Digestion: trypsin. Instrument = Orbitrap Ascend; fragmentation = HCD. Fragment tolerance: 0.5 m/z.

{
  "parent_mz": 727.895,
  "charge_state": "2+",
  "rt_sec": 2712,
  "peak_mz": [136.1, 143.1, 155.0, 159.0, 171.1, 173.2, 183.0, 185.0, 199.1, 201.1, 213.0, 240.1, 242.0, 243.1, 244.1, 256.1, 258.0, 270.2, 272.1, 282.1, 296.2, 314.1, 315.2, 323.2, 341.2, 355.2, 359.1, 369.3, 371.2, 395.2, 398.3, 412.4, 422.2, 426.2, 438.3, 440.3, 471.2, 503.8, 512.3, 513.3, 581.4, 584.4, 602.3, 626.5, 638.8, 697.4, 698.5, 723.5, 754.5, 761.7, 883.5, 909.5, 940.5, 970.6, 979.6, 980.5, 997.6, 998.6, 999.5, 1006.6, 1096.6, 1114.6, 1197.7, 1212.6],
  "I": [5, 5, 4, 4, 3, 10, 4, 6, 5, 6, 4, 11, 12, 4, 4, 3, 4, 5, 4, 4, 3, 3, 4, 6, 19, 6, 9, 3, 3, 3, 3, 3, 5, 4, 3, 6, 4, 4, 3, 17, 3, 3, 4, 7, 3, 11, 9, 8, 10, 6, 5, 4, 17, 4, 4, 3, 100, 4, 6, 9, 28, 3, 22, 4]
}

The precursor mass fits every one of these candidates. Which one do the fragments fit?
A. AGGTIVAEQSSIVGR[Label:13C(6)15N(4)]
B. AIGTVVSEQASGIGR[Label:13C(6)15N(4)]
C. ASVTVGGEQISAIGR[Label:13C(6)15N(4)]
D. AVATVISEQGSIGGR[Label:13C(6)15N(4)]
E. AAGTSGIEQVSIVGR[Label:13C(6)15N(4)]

Answer: C

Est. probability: 99%
Peak annotations:
997.6 y10
1096.6 y11
1197.7 y12
341.2 b4-H2O
940.5 y9
513.3 y5
242.0 y2
240.1 b3-H2O
754.5 y7
359.1 b4
626.5 y6
440.3 b5-H2O
185.0 y1
355.2 y3
883.5 y8
159.0 b2
979.6 y10-H2O
426.2 y4
998.6 y10 isotope